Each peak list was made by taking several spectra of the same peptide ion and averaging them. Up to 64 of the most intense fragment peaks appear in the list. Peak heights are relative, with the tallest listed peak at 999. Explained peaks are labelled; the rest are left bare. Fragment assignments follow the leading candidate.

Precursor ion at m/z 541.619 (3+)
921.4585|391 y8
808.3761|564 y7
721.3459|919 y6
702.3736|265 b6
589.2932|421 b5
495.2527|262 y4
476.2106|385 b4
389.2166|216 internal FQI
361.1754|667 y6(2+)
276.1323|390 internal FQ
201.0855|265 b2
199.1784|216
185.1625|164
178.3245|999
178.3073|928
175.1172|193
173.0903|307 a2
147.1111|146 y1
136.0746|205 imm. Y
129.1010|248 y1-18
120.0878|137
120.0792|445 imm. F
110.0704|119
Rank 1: AEFQIIISPEYQGK
ID confidence: near certain, 99%
Other contenders: -
Formula: C75H115N17O23
Calculated monoisotopic mass: 1621.8352 Da
Intensity explained: 69%
Taxon: Escherichia coli

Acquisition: Material from Escherichia coli was analysed. Ion dissociation was performed by HCD.